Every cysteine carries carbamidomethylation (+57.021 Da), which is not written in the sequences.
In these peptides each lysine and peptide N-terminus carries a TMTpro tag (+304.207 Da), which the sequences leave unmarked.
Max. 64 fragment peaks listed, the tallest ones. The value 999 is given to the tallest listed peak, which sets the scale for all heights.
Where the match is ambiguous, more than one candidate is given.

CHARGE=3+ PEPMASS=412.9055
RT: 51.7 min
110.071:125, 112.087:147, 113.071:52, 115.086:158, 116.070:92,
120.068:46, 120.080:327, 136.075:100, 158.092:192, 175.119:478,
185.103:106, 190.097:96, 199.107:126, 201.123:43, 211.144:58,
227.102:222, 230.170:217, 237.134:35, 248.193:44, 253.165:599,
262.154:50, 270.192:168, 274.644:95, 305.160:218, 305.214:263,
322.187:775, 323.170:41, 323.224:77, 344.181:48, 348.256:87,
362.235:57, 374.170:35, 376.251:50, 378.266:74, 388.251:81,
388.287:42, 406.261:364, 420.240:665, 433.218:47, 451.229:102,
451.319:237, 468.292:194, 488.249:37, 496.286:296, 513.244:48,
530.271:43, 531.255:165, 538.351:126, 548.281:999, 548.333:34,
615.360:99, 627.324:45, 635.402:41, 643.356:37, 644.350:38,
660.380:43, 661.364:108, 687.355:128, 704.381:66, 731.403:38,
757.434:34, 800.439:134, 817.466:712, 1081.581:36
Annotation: 175.119: y1; 322.187: y2; 451.229: y3; 548.281: y4; 274.644: y4++; 704.381: y5; 817.466: y6; 420.240: b1; 158.092: y1-NH3; 305.160: y2-NH3; 433.218: y3-H2O; 530.271: y4-H2O; 531.255: y4-NH3; 687.355: y5-NH3; 344.181: y5-NH3++; 800.439: y6-NH3; 199.107: internal-PE-CO; 227.102: internal-PE; 270.192: internal-IR; 374.170: internal-PEF; 496.286: internal-IRPE; 112.087: imm. R-NH3; 120.080: imm. F; 305.214: whole tag
Top candidate: DIRPEFR - confident
PTMs: only the fixed ones
Monoisotopic mass: 1235.6947 Da
Bonds covered: 6 of 6
From protein: Nuclear factor 1 X-type (Nfix, P70257)
Protein positions: 82-88
Organism: Mus musculus
Measured neutral mass: 1235.695 Da
Stretches of unproven order: none

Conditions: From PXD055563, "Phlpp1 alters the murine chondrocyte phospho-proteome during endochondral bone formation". Species sampled: Mus musculus. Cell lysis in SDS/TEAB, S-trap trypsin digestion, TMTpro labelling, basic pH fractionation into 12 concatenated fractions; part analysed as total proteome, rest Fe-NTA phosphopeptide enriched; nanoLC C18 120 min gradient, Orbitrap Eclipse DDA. The sample: material: chondrocytes; extract: total protein (unenriched); fraction: 11. The protein sample was treated with trypsin for digestion.